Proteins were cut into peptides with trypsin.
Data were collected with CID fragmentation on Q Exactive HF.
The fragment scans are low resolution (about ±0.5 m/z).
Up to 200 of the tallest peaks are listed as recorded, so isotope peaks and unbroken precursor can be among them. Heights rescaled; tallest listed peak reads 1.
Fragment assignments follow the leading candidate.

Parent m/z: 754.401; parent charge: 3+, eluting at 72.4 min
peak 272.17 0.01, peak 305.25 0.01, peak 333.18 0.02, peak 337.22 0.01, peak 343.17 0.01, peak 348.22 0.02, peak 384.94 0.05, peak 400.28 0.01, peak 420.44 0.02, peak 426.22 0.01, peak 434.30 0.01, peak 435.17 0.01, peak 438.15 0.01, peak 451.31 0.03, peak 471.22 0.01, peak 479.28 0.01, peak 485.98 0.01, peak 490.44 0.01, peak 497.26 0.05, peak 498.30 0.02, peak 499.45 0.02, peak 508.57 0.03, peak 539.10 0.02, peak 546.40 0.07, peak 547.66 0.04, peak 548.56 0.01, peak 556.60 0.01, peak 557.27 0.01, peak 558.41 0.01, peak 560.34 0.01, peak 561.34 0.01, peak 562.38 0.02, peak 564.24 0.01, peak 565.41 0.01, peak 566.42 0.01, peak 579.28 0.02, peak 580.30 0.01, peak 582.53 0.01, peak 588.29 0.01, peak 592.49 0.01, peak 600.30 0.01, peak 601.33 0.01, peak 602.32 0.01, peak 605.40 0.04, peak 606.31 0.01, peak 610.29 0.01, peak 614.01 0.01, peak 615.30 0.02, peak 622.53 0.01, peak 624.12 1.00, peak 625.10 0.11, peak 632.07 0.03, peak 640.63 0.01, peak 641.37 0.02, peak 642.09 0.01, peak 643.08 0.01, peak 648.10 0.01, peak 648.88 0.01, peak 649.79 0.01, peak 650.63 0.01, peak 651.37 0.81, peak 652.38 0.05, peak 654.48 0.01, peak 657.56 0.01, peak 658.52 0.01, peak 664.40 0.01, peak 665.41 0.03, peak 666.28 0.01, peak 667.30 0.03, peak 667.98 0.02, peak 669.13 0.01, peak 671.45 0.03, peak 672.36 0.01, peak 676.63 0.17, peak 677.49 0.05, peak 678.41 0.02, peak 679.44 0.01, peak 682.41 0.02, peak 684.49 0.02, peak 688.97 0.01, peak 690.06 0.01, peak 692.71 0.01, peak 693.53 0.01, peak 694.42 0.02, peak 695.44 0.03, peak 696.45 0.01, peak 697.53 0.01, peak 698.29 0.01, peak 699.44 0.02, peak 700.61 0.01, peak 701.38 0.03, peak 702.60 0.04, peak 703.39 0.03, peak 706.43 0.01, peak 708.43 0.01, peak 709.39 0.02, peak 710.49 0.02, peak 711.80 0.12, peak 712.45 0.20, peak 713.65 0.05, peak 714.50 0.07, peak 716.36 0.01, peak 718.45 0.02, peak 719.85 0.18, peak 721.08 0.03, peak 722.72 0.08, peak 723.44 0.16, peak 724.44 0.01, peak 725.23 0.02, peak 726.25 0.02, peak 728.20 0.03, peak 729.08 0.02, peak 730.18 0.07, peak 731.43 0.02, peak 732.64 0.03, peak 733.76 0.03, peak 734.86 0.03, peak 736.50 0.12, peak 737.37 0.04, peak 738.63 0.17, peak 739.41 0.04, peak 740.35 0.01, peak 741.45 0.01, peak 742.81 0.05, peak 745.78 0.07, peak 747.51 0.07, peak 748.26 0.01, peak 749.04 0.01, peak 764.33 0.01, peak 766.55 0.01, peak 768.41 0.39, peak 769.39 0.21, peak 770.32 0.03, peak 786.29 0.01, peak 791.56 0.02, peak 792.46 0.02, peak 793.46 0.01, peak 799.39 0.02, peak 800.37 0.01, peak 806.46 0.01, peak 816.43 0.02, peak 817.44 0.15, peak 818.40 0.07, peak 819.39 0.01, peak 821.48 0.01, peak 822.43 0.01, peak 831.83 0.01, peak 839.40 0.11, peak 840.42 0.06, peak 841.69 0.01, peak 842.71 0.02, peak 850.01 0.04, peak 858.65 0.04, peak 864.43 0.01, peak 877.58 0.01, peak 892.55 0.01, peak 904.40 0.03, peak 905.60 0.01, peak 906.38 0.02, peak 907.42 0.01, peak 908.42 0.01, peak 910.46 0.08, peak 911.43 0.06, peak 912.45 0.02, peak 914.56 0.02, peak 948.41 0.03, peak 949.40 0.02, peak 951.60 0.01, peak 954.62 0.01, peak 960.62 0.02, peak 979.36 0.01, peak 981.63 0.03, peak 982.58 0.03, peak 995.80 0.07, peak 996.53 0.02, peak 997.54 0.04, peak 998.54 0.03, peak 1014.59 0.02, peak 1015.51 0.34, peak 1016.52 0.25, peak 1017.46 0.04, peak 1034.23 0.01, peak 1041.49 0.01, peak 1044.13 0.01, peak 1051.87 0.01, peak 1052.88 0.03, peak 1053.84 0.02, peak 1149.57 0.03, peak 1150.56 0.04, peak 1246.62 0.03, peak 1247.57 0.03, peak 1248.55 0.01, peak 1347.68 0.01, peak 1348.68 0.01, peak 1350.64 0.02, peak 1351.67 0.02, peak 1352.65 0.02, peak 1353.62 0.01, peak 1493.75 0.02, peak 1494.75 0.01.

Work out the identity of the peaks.
y6+ (671.45), y7+ (768.41), y8+ (839.40), y9+ (910.46), y10+ (981.63), y12+ (1149.57), y13+ (1246.62), y13++ (624.12), y15++ (722.72), y18++ (858.65), b3+ (546.40), b6+ (817.44), b8+ (1015.51), b10++ (605.40), b12++ (676.63), b13++ (711.80), b14++ (747.51), b6-H2O+ (799.39), b8-H2O+ (997.54), b14-H2O++ (738.63), y6+ 13C (672.36), y7+ 13C (769.39), b6-H2O+ 13C (800.37), b6+ 13C (818.40), y8+ 13C (840.42), y9+ 13C (911.43), b8-H2O+ 13C (998.54), b8+ 13C (1016.52), y13+ 13C (1247.57)

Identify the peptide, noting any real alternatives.
[TMTpro]-GPSPSSPTPPAAAAPAEQAPR
Posterior probability: 99%